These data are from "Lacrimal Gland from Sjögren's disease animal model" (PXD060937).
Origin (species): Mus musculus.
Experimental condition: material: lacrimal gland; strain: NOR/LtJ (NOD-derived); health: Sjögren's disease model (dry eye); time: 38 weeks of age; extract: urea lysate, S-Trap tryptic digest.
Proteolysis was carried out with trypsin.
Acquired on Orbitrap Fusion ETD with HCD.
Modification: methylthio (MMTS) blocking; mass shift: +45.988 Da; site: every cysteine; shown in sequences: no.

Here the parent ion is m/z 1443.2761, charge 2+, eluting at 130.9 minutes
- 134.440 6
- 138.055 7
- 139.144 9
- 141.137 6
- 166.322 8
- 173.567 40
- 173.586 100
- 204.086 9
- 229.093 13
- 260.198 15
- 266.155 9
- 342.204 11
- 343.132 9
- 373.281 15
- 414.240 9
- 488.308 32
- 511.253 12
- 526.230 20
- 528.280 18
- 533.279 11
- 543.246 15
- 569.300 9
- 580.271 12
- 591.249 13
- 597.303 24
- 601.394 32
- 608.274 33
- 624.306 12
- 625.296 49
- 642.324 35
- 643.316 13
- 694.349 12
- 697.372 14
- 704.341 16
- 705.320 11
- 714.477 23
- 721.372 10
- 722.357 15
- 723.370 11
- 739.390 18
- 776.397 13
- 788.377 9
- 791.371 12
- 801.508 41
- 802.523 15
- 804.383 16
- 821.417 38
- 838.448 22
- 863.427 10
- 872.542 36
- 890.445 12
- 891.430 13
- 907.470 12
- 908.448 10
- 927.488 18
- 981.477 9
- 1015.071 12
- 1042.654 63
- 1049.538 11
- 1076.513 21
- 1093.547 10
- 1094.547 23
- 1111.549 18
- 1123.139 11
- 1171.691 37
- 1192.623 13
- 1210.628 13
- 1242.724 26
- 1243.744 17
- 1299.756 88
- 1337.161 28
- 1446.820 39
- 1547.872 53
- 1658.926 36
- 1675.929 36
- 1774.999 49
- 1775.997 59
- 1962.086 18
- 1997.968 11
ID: VSLNNNPVSWVQTFGAEGLASLLDILK 99%
Mods: none
Monoisotopic mass: 2884.5335 Da
Matched intensity: 59%
Bonds covered: 19 of 26
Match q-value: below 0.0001
Organism: Mus musculus
Precursor neutral mass: 2884.538 Da
Residues the ladder does not order: V1-N4, P7-V8, S9-W10, G18-L19, L26-K27
Annotated peaks: {"int NN": 229.093, "y2": 260.198, "int LLD": 342.204, "y3": 373.281, "b4": 414.240, "y4": 488.308, "b5-NH3": 511.253, "b5": 528.280, "y5": 601.394, "b6-H2O": 624.306, "b6-NH3": 625.296, "b6": 642.324, "int PVSWVQ": 697.372, "y6": 714.477, "b7-H2O": 721.372, "b7-NH3": 722.357, "y7": 801.508, "b8-NH3": 821.417, "b8": 838.448, "y8": 872.542, "b9-H2O": 907.470, "b9-NH3": 908.448, "y10": 1042.654, "b10-H2O": 1093.547, "b10": 1111.549, "y11": 1171.691, "b11-H2O": 1192.623, "b11": 1210.628, "y12": 1242.724, "y13": 1299.756, "y14": 1446.820, "y15": 1547.872, "y16-NH3": 1658.926, "y16": 1675.929, "y17": 1774.999, "y17 isotope": 1775.997}